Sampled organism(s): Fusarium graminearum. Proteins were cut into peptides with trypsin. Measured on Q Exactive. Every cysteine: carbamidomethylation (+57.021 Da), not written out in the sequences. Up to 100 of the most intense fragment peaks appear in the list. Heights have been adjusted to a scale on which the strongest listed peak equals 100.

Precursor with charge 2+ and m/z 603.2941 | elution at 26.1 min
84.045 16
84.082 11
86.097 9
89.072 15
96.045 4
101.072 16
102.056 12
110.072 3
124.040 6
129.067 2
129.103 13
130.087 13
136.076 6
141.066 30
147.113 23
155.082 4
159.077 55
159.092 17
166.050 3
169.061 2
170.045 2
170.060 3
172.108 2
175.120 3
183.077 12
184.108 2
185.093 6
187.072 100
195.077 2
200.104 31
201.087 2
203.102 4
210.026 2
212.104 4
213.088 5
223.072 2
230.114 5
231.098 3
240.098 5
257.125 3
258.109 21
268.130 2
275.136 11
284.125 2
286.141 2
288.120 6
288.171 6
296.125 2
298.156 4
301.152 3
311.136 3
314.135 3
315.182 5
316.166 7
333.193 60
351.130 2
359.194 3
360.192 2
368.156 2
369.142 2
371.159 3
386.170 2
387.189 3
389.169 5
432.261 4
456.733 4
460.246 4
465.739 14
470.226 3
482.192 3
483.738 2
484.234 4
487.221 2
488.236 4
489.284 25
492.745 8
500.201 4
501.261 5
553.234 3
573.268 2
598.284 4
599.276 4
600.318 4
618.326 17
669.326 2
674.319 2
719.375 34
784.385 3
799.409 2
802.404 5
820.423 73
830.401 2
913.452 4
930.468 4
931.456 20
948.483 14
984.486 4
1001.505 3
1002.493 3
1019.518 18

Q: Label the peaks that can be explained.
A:
ion	m/z
immonium E-18	84.045
immonium K-17	84.082
immonium Q	101.072
immonium E	102.056
y1-18	129.103
y1-17	130.087
y1	147.113
a2	159.077
immonium W	159.092
b2-18	169.061
internal AQ-28	172.108
internal EA-18	183.077
internal TT-18	185.093
b2	187.072
internal AQ	200.104
internal EA	201.087
internal TT	203.102
internal TE-18	213.088
a3	230.114
internal TE	231.098
b3-18	240.098
b3	258.109
internal EGV-18	268.130
internal EGV	286.141
internal TEG	288.120
y5-17^2+	301.152
y2-18	315.182
y2-17	316.166
y2	333.193
y6^2+	360.192
b4-18	368.156
b4-17	369.142
b4	386.170
internal TEGV	387.189
internal TTEG	389.169
y3	432.261
y8-18^2+	465.739
b5	487.221
y4	489.284
y9-18^2+	501.261
y5-18	600.318
y5	618.326
y6	719.375
y7-18	802.404
y7	820.423
y8-18	930.468
y8-17	931.456
y8	948.483
y9-18	1001.505
y9-17	1002.493
y9	1019.518

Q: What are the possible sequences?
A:
1) GEAQTTEGVWK	99%

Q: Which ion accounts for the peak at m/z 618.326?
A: mz=618.326; ion=y5; description=the last 5 residues (EGVWK), charge 1+

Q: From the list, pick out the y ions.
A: y1, y2, y3, y4, y5, y6, y7, y8 and y9.

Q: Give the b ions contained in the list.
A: b2, b3, b4 and b5.